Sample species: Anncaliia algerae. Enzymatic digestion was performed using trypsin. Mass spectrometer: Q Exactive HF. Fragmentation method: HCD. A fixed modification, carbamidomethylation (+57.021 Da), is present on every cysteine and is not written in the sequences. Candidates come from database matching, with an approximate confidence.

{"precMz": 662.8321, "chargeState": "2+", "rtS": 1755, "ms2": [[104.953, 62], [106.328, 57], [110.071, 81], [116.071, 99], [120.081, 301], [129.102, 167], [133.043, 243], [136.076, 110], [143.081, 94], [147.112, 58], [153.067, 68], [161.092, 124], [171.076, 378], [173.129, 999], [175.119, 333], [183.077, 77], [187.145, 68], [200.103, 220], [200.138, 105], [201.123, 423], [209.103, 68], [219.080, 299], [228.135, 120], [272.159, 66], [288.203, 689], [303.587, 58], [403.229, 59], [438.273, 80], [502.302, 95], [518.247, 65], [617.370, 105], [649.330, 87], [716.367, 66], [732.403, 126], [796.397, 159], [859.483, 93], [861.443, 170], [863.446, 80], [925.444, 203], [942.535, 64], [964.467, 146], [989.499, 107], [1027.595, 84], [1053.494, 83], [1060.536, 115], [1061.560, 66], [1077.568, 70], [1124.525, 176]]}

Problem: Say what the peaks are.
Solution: y1 = 175.119, y2 = 288.203, y3 = 403.229, y4 = 502.302, y5 = 649.330, y6 = 796.397, y7 = 925.444, y8 = 1053.494, y9 = 1124.525, b2 = 201.123, b3 = 272.159, y6-CH4SO = 732.403, y7-CH4SO = 861.443, y8-CH4SO = 989.499, y8-H2O++ = 518.247, y9-CH4SO = 1060.536, a2 = 173.129, internal-AQ = 200.103, immonium F = 120.081

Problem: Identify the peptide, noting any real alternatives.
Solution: SIAQEFM[+15.9949]VDIR
Estimated probability: 0.99

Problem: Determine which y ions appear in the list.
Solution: y1, y2, y3, y4, y5, y6, y7, y8 and y9.

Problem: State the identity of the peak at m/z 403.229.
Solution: Identity of m/z 403.229: y3 - the last 3 residues (DIR), charge 1+.

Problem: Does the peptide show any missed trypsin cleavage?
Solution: No missed cleavages.